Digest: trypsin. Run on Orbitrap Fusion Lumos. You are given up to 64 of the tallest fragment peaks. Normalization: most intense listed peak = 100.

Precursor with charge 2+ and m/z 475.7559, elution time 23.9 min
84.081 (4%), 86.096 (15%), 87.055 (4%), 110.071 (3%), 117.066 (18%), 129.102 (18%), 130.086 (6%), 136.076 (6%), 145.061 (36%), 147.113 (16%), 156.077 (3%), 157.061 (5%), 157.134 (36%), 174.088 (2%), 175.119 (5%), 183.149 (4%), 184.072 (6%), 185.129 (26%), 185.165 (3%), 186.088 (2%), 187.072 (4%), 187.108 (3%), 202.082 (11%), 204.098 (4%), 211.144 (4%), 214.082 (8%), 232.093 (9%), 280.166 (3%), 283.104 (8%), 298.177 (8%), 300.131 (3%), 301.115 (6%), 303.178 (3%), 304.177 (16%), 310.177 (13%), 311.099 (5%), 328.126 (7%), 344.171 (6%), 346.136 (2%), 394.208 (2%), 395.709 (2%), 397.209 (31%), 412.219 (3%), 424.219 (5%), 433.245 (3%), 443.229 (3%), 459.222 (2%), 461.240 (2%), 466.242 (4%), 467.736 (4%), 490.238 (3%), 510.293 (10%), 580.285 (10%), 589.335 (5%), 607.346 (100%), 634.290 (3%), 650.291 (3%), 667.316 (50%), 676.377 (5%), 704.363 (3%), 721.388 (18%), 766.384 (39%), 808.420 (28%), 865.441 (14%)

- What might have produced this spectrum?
  ALVSNYGAR [99%]

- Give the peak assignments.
  imm. L/I	86.096
imm. N	87.055
imm. Y	136.076
a2	157.134
y1	175.119
b2	185.129
y3	303.178
y4	466.242
y5	580.285
y6-NH3	650.291
y6	667.316
y7	766.384

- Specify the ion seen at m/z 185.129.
  m/z 185.129: b2, the first 2 residues (AL), charge 1+.